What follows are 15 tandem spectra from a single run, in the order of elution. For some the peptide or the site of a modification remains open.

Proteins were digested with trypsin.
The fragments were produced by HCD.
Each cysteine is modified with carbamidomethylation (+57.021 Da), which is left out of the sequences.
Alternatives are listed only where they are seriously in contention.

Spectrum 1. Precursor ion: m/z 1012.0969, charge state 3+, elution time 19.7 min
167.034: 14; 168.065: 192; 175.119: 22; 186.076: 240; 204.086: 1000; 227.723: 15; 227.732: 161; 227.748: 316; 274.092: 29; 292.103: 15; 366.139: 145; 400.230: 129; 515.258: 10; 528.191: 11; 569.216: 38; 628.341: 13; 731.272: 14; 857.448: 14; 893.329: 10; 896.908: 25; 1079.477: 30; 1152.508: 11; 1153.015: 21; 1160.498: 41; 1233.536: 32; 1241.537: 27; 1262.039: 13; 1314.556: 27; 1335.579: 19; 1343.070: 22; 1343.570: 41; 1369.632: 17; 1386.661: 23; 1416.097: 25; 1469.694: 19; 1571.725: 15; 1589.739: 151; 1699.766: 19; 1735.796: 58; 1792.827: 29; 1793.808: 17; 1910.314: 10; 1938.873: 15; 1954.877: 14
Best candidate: EQSNATQLDGPAR, glycosylated (about 1648 Da of glycan, composition uncertain)
Estimated probability: 0.90
Explained peaks: y1 175.119, y4 400.230, y5 515.258, y6 628.341, y8 857.448, HexNAc-2H2O oxonium 168.065, HexNAc-H2O oxonium 186.076, HexNAc oxonium 204.086, HexHexNAc oxonium 366.139, Hex2HexNAc oxonium 528.191, Y2++ 896.908, Y0 1386.661, Y1 1589.739, Y1+Fuc 1735.796, Y2 1792.827, Y2+Fuc 1938.873, Y3 1954.877

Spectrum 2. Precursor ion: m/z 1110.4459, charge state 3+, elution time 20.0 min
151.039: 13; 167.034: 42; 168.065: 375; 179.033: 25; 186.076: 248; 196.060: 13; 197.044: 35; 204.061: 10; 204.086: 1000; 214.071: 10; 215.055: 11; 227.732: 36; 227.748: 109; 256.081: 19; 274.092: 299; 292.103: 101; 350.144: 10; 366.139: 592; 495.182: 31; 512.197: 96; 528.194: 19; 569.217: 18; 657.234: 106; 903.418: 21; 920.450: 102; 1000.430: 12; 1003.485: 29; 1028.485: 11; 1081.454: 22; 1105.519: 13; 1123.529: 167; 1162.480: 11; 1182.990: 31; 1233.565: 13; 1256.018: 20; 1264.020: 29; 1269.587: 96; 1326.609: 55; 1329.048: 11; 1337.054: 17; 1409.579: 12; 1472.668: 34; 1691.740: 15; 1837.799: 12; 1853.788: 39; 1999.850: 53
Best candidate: no peptide assigned

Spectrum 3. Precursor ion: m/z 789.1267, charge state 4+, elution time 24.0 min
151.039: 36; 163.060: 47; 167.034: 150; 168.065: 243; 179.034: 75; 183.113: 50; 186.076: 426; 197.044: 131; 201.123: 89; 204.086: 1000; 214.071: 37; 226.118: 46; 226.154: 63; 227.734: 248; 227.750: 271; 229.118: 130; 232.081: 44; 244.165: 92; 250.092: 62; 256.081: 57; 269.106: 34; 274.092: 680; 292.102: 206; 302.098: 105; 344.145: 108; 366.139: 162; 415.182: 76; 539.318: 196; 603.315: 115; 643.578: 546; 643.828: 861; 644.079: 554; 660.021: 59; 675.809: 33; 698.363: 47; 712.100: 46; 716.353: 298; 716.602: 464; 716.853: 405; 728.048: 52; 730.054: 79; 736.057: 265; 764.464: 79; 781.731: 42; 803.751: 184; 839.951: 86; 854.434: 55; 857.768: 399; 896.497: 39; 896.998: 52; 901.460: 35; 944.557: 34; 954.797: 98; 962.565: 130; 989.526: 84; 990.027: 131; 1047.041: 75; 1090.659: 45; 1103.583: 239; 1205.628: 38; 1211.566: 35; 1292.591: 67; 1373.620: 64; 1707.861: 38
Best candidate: LDDALEDTDKKPTPKPPTPK with O-linked sugar of composition HexNAc1Hex1NeuAc2 (+947.323 Da) (unlocalised)
Estimated probability: 0.90
Explained peaks: y2 244.165, y5 539.318, y7 764.464, y9 962.565, y10 1090.659, y15++ 839.951, y16++ 896.497, y18++ 989.526, y18+++ 660.021, y19++ 1047.041, y19+++ 698.363, b2 229.118, b3 344.145, b4 415.182, y2-H2O 226.154, y9-H2O 944.557, a2 201.123, HexNAc-2H2O oxonium 168.065, HexNAc-H2O oxonium 186.076, HexNAc oxonium 204.086, NeuAc-H2O oxonium 274.092, NeuAc oxonium 292.102, HexHexNAc oxonium 366.139, Y0+++ 736.057, Y1+++ 803.751, Y0++ 1103.583, internal DDA 302.098, y16++ iso1 896.998, y18++ iso1 990.027

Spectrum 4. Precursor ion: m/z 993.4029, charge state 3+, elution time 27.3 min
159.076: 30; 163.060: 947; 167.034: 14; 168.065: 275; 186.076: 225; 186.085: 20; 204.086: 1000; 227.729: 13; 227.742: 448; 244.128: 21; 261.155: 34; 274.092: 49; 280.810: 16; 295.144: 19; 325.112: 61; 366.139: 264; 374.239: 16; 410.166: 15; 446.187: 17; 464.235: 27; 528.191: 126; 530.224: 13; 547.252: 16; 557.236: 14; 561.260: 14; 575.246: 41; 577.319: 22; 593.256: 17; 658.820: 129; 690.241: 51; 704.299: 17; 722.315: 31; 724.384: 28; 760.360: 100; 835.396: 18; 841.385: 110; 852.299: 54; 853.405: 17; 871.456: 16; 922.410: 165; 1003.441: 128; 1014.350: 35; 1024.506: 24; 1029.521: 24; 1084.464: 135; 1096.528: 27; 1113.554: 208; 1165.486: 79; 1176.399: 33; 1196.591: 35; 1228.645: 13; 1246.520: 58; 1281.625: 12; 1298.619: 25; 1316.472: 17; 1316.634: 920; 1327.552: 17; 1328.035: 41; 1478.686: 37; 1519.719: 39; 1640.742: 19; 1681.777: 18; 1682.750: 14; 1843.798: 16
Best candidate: SAEGTFFIN[Glycan:HexNAc2Hex9]K
Estimated probability: 0.90
Calculated mass: 2977.1844 Da
Error: +0.8 ppm
Explained intensity: 61%
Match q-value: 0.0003
Residues whose order the peaks leave open: S1-A2, E3-T5, N9-K10
Explained peaks: y2 261.155, y3 374.239, b2 159.076, b5 446.187, b6 593.256, b8 853.405, y2-NH3 244.128, b6-H2O 575.246, b7-H2O 722.315, b8-H2O 835.396, HexNAc-2H2O oxonium 168.065, HexNAc-H2O oxonium 186.076, HexNAc oxonium 204.086, HexHexNAc oxonium 366.139, Hex2HexNAc oxonium 528.191, Y3+++ 561.260, Y1++ 658.820, Y2++ 760.360, Y3++ 841.385, Y4++ 922.410, Y5++ 1003.441, Y0 1113.554, Y1 1316.634, Y2 1519.719, Y3 1681.777, internal FF 295.144

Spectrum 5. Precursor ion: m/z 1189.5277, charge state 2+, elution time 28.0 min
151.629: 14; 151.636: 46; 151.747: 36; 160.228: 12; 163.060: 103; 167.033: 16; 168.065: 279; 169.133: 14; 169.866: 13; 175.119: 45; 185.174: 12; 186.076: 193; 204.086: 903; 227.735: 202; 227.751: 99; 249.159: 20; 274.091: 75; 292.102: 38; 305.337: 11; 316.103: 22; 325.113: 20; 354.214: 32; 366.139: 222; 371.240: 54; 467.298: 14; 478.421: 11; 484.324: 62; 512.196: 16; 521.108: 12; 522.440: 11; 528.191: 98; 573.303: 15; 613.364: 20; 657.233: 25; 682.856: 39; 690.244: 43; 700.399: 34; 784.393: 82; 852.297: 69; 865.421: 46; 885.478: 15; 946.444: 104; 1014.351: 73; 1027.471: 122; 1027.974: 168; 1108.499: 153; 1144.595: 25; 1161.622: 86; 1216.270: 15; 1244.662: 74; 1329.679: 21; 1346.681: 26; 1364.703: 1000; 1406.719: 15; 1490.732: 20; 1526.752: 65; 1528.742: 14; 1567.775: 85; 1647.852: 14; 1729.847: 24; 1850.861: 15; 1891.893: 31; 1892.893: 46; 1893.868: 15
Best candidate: IYNASELPVR with an N-glycan of about 1216 Da, composition not settled
Estimated probability: 0.90
Explained peaks: y1 175.119, y3 371.240, y4 484.324, y5 613.364, y6 700.399, y8 885.478, y3-NH3 354.214, y4-NH3 467.298, a2 249.159, HexNAc-2H2O oxonium 168.065, HexNAc-H2O oxonium 186.076, HexNAc oxonium 204.086, HexHexNAc oxonium 366.139, Hex2HexNAc oxonium 528.191, Y1++ 682.856, Y2++ 784.393, Y3++ 865.421, Y4++ 946.444, Y5++ 1027.471, Y0 1161.622, Y1 1364.703, Y2 1567.775, Y3 1729.847, Y4 1891.893, Y5++ iso1 1027.974, Y4 iso1 1892.893

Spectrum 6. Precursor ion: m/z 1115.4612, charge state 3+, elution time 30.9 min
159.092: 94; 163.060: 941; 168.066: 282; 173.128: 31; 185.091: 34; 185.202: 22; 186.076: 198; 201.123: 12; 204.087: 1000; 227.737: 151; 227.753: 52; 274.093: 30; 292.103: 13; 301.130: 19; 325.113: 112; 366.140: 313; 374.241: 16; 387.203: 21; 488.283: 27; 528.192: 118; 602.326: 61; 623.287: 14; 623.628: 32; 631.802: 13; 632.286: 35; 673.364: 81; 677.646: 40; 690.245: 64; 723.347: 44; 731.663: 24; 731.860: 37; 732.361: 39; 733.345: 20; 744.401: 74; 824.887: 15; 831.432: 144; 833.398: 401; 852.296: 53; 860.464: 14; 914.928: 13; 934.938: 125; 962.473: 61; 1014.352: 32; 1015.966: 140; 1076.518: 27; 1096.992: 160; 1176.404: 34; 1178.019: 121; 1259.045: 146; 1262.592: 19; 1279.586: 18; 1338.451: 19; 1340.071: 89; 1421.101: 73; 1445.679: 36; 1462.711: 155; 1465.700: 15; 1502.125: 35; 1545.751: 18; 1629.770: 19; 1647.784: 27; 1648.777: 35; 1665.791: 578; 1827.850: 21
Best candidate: SLWNMSAANNNIK plus an N-glycan near 1882 Da; its composition is open
Estimated probability: 0.90
Explained peaks: y3 374.241, y4 488.283, y5 602.326, y6 673.364, y7 744.401, y8 831.432, y9 962.473, y10 1076.518, y11 1262.592, y11++ 631.802, b2 201.123, b3 387.203, b5 632.286, y11-NH3++ 623.287, a2 173.128, HexNAc-2H2O oxonium 168.066, HexNAc-H2O oxonium 186.076, HexNAc oxonium 204.087, NeuAc-H2O oxonium 274.093, NeuAc oxonium 292.103, HexHexNAc oxonium 366.140, Hex2HexNAc oxonium 528.192, Y2+++ 623.628, Y3+++ 677.646, Y4+++ 731.663, Y0++ 731.860, Y1++ 833.398, Y2++ 934.938, Y3++ 1015.966, Y4++ 1096.992, Y5++ 1178.019, Y0 1462.711, Y1 1665.791, internal WN 301.130, imm(W) 159.092, Y0++ iso1 732.361

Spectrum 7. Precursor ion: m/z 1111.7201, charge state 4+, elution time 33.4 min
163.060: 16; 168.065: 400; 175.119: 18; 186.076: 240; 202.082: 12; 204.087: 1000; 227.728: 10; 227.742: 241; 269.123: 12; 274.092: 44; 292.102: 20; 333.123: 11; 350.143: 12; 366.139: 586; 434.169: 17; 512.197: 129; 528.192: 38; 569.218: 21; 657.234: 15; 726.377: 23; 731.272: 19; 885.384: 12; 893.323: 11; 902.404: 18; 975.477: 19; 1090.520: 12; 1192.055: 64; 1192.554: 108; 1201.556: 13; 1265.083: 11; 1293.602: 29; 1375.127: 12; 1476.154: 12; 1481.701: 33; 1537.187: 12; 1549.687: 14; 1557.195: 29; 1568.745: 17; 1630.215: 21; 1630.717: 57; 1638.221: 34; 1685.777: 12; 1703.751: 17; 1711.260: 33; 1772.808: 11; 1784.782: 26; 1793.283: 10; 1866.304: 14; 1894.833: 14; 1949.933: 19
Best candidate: unassigned

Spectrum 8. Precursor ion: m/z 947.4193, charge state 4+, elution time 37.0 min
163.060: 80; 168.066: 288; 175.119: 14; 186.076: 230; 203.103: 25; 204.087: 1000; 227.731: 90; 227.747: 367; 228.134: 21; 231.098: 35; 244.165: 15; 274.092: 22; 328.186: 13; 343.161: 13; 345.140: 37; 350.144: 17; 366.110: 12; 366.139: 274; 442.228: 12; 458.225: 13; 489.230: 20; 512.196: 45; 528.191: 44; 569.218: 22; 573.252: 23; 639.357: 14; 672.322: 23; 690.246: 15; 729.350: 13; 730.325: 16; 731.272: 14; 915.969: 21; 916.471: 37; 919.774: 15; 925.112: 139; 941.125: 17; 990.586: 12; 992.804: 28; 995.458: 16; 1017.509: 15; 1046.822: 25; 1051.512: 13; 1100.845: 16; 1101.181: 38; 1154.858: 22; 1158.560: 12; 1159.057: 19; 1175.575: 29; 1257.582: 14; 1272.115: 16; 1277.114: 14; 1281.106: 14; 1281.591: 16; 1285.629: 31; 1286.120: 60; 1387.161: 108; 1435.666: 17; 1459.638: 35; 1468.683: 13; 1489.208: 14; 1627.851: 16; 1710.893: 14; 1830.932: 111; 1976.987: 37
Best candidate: TENLDVIVNISDTESWDQHVQK, glycosylated (about 1216 Da of glycan, composition uncertain)
Estimated probability: 0.90
Explained peaks: y5 639.357, y10 1257.582, y12 1459.638, y12++ 730.325, b2 231.098, b3 345.140, b4 458.225, b5 573.252, b6 672.322, a2 203.103, HexNAc-2H2O oxonium 168.066, HexNAc-H2O oxonium 186.076, HexNAc oxonium 204.087, HexHexNAc oxonium 366.139, Hex2HexNAc oxonium 528.191, Y1+++ 925.112, Y2+++ 992.804, Y3+++ 1046.822, Y4+++ 1100.845, Y5+++ 1154.858, Y0++ 1285.629, Y1++ 1387.161, internal NL 228.134, internal LDV 328.186, internal NLD 343.161, internal NLDV 442.228, Y4+++ iso1 1101.181, Y0++ iso1 1286.120

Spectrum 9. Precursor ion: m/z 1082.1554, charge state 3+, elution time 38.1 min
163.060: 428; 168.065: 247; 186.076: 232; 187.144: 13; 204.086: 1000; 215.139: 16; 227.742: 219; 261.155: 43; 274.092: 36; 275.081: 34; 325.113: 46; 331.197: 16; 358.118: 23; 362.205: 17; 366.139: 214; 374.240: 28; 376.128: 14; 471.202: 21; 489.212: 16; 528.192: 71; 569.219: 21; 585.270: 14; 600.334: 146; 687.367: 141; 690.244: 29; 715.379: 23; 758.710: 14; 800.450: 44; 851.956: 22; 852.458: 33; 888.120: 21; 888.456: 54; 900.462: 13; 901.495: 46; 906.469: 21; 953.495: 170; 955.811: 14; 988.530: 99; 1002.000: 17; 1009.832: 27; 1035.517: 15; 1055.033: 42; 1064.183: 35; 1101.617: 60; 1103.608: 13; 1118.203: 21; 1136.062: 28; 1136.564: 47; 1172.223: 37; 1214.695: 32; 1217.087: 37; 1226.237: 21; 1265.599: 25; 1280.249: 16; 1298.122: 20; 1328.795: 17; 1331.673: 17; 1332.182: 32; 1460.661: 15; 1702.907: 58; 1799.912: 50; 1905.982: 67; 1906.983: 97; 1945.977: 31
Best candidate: N[Glycan:HexNAc2Hex7]CTLLLSTLSPELGGK with an M+1 precursor
Estimated probability: 0.90
Calculated mass: 3242.4256 Da
Explained intensity: 70%
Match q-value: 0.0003
Residues whose order the peaks leave open: N1-C2, P11-E12, G14-K16
Explained peaks: y3 261.155, y4 374.240, y6 600.334, y7 687.367, y8 800.450, y9 901.495, y10 988.530, y11 1101.617, y12 1214.695, b2 275.081, b3 376.128, b4 489.212, b6 715.379, b3-H2O 358.118, b4-H2O 471.202, b5-NH3 585.270, HexNAc-2H2O oxonium 168.065, HexNAc-H2O oxonium 186.076, HexNAc oxonium 204.086, HexHexNAc oxonium 366.139, Hex2HexNAc oxonium 528.192, Y0++ 851.956, Y1++ 953.495, Y2++ 1055.033, Y3++ 1136.062, Y4++ 1217.087, Y5++ 1298.122, Y0 1702.907, Y1 1905.982, internal TL-CO 187.144, internal TL 215.139, Y0++ iso1 852.458, Y3++ iso1 1136.564, Y1 iso1 1906.983

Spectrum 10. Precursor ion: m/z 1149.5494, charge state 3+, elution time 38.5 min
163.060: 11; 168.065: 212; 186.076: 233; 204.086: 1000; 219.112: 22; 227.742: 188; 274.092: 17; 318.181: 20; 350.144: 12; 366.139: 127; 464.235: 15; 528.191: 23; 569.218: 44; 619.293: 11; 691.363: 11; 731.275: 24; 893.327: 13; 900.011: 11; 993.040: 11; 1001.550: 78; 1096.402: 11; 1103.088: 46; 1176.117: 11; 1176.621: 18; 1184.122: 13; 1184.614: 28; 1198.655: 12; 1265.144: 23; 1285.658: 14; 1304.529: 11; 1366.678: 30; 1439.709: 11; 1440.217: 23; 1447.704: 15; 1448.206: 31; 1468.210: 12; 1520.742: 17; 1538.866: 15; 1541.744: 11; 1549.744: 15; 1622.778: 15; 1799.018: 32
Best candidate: FAVLANNNLQILNINK, glycosylated (about 1648 Da of glycan, composition uncertain)
Estimated probability: 0.90
Explained peaks: b2 219.112, b3 318.181, b11 1198.655, b14 1538.866, HexNAc-2H2O oxonium 168.065, HexNAc-H2O oxonium 186.076, HexNAc oxonium 204.086, HexHexNAc oxonium 366.139, Hex2HexNAc oxonium 528.191, Y0++ 900.011, Y1++ 1001.550, Y2++ 1103.088, Y2+Fuc++ 1176.117, Y3++ 1184.122, Y4++ 1265.144, Y0 1799.018, Y2+Fuc++ iso1 1176.621, Y3++ iso1 1184.614

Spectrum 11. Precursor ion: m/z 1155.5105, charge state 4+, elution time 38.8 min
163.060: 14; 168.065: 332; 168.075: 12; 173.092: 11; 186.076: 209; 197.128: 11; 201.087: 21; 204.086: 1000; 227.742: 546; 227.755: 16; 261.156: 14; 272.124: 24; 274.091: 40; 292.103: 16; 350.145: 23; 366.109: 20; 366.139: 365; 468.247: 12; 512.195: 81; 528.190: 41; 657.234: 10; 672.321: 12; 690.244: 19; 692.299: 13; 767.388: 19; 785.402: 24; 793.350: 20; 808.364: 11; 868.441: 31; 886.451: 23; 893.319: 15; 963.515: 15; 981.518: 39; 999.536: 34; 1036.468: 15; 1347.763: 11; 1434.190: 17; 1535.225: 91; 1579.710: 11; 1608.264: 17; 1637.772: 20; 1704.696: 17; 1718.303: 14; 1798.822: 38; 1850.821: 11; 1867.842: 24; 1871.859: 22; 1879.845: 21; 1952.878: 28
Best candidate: AEALGETLTLPGLVSADNGTYTCEAANK carrying about 1753 Da of N-glycan of unsettled composition
Estimated probability: 0.90
Explained peaks: y2 261.156, y6 692.299, y7 793.350, y18 1867.842, b2 201.087, b3 272.124, b7 672.321, b8 785.402, b9 886.451, b10 999.536, y18-NH3 1850.821, b8-H2O 767.388, b9-H2O 868.441, b10-H2O 981.518, a2 173.092, HexNAc-2H2O oxonium 168.065, HexNAc-H2O oxonium 186.076, HexNAc oxonium 204.086, HexHexNAc oxonium 366.139, HexHexNAcFuc oxonium 512.195, Hex2HexNAc oxonium 528.190, Y1++ 1535.225, Y1+Fuc++ 1608.264, Y4++ 1798.822, Y5++ 1879.845

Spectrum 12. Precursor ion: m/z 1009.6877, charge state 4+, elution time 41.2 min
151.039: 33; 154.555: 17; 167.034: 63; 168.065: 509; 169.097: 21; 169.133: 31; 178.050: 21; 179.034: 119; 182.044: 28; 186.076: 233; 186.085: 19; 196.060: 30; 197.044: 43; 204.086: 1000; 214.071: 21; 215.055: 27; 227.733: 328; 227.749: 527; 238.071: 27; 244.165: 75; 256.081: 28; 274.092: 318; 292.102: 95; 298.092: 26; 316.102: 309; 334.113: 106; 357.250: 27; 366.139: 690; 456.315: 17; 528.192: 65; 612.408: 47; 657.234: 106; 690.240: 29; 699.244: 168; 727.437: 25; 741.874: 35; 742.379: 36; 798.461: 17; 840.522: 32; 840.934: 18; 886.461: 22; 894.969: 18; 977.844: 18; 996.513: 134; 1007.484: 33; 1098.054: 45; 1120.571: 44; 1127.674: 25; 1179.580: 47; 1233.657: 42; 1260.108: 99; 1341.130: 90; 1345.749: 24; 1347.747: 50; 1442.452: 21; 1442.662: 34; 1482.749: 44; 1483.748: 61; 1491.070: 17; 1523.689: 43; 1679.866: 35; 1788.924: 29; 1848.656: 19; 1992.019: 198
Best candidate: LDN[Glycan:HexNAc5Hex4NeuAc2]TSMSTVIDGVVLPK with an M+1 precursor
Estimated probability: 0.90
Calculated mass: 4033.7329 Da
Explained intensity: 59%
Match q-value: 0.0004
Residues whose order the peaks leave open: L1-T4, S5-M6, S7-V9, G12-V13, P16-K17
Explained peaks: y2 244.165, y3 357.250, y4 456.315, y6 612.408, y7 727.437, y8 840.522, y11 1127.674, y13 1345.749, HexNAc-2H2O oxonium 168.065, HexNAc-H2O oxonium 186.076, HexNAc oxonium 204.086, NeuAc-H2O oxonium 274.092, NeuAc oxonium 292.102, HexHexNAc oxonium 366.139, Hex2HexNAc oxonium 528.192, HexHexNAcNeuAc oxonium 657.234, Y0++ 894.969, Y1++ 996.513, Y2++ 1098.054, Y4++ 1260.108, Y5++ 1341.130, Y0 1788.924, Y1 1992.019

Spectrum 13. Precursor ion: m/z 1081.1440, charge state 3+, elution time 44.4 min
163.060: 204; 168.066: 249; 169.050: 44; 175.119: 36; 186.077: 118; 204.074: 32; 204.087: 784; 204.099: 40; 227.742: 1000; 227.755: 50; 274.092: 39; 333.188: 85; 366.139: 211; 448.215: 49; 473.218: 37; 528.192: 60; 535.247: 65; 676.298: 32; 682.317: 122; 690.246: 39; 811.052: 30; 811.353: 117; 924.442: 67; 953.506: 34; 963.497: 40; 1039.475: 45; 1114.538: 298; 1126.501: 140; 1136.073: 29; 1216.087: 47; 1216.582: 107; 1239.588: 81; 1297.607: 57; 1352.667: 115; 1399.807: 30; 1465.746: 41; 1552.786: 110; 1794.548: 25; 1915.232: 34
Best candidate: MNN[Glycan:HexNAc2Hex5]ISILLSDLEFSDTGR
Estimated probability: 0.90
Calculated mass: 3240.4113 Da
Error: -0.4 ppm
Explained intensity: 64%
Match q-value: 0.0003
Residues whose order the peaks leave open: M1-I4, T16-G17
Explained peaks: y1 175.119, y3 333.188, y4 448.215, y5 535.247, y6 682.317, y7 811.353, y8 924.442, y9 1039.475, y10 1126.501, y11 1239.588, y12 1352.667, y13 1465.746, y14 1552.786, b4 473.218, HexNAc-2H2O oxonium 168.066, HexNAc-H2O oxonium 186.077, HexNAc oxonium 204.087, HexHexNAc oxonium 366.139, Hex2HexNAc oxonium 528.192, Y2+++ 811.052, Y1++ 1114.538, Y2++ 1216.087, Y2++ iso1 1216.582

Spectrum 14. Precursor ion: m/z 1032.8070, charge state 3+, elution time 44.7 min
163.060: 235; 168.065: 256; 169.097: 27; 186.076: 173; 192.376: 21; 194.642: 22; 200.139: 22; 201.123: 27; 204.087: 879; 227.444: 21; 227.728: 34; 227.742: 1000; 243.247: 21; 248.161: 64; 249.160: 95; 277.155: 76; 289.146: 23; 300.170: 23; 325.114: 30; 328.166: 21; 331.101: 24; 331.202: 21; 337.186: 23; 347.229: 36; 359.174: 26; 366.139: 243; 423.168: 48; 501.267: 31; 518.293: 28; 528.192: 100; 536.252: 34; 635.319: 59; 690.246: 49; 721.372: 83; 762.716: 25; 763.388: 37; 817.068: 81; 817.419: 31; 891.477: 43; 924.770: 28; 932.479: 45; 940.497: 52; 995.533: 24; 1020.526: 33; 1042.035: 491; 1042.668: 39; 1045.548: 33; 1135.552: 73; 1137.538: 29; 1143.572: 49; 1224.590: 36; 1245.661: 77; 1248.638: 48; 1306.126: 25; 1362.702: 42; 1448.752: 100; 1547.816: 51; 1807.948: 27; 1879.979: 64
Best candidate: IYAGMVSLLDEAVGN[Glycan:HexNAc2Hex5]VTK
Estimated probability: 0.90
Calculated mass: 3095.3990 Da
Error: +0.1 ppm
Explained intensity: 58%
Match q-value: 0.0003
Residues whose order the peaks leave open: I1-Y2, A3-M5, S7-L8, D10-V13, G14-N15, T17-K18
Explained peaks: y2 248.161, y3 347.229, y5 518.293, y9 932.479, y10 1045.548, y12 1245.661, b2 277.155, b5 536.252, b6 635.319, b13 1362.702, y5-NH3 501.267, b8-H2O 817.419, a2 249.160, HexNAc-2H2O oxonium 168.065, HexNAc-H2O oxonium 186.076, HexNAc oxonium 204.087, HexHexNAc oxonium 366.139, Hex2HexNAc oxonium 528.192, Y2+++ 762.716, Y5+++ 924.770, Y0++ 940.497, Y1++ 1042.035, Y2++ 1143.572, Y3++ 1224.590, Y0 1879.979, internal SL 201.123, internal AGMV 359.174, internal YAGM 423.168

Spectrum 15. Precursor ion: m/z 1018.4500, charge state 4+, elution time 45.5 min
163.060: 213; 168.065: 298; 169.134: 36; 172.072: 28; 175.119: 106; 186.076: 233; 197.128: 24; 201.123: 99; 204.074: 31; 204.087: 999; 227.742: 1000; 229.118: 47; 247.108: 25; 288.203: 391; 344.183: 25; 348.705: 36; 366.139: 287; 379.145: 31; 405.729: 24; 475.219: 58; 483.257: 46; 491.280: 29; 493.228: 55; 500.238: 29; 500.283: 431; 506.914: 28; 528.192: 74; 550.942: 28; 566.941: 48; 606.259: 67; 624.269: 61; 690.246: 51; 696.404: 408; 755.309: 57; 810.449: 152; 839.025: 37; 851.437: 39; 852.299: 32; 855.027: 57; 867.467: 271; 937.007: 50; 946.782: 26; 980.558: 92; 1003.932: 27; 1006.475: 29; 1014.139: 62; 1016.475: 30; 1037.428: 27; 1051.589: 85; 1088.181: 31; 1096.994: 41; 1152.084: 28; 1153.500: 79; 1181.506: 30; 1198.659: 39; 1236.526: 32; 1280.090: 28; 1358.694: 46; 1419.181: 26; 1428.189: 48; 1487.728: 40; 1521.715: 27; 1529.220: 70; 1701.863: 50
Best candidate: none found